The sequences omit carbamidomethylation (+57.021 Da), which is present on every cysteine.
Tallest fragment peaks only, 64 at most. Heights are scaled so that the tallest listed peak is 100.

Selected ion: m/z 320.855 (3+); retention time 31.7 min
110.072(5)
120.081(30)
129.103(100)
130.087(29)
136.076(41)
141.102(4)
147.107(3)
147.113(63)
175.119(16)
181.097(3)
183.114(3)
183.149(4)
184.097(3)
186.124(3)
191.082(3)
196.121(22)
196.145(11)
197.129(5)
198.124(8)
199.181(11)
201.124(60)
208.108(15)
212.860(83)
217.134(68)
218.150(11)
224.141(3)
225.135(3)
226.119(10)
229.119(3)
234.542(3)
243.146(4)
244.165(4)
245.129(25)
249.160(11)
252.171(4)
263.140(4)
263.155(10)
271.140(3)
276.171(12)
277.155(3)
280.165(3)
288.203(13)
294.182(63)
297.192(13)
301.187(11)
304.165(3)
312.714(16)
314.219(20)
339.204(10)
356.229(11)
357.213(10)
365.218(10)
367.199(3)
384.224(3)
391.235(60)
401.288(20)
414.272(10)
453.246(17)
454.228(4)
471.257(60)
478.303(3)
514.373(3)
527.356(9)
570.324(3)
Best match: DIKNVPFK
Posterior probability: 98%
Mods: none
Molecular formula: C45H73N11O12
Calculated monoisotopic mass: 959.5440 Da
Intensity explained: 61%
Backbone bonds with an ion: 6 of 7
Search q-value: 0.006
Source protein: Stress-70 protein, mitochondrial (HSPA9, P38646)
Residues: 136-143
Observed mass: 959.543 Da
Fragment ions:
110.072(5) <none>
120.081(30) <Imm-F>
129.103(100) <y1-H2O>
130.087(29) <y1-NH3>
136.076(41) <none>
141.102(4) <none>
147.107(3) <none>
147.113(63) <y1>
175.119(16) <none>
181.097(3) <none>
183.114(3) <none>
183.149(4) <none>
184.097(3) <none>
186.124(3) <none>
191.082(3) <none>
196.121(22) <y3^2+>
196.145(11) <none>
197.129(5) <internal-VP>
198.124(8) <none>
199.181(11) <none>
201.124(60) <a2>
208.108(15) <none>
212.860(83) <none>
217.134(68) <internal-PF-CO>
218.150(11) <none>
224.141(3) <none>
225.135(3) <none>
226.119(10) <none>
229.119(3) <b2>
234.542(3) <none>
243.146(4) <internal-KN>
244.165(4) <none>
245.129(25) <internal-PF>
249.160(11) <none>
252.171(4) <none>
263.140(4) <none>
263.155(10) <none>
271.140(3) <none>
276.171(12) <y2-H2O>
277.155(3) <y2-NH3>
280.165(3) <none>
288.203(13) <none>
294.182(63) <y2>
297.192(13) <none>
301.187(11) <none>
304.165(3) <none>
312.714(16) <none>
314.219(20) <none>
339.204(10) <b3-H2O>
356.229(11) <internal-IKN>
357.213(10) <b3>
365.218(10) <none>
367.199(3) <none>
384.224(3) <none>
391.235(60) <y3>
401.288(20) <none>
414.272(10) <none>
453.246(17) <b4-H2O>
454.228(4) <b4-NH3>
471.257(60) <b4>
478.303(3) <none>
514.373(3) <none>
527.356(9) <none>
570.324(3) <b5>

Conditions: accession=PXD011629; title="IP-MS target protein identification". Sample details: material: SDS-PAGE gel band of immunoprecipitate; treatment: immunoprecipitation with monoclonal antibody; extract: antibody pull-down, in-gel digest. Digestion: trypsin. Frag. method: HCD.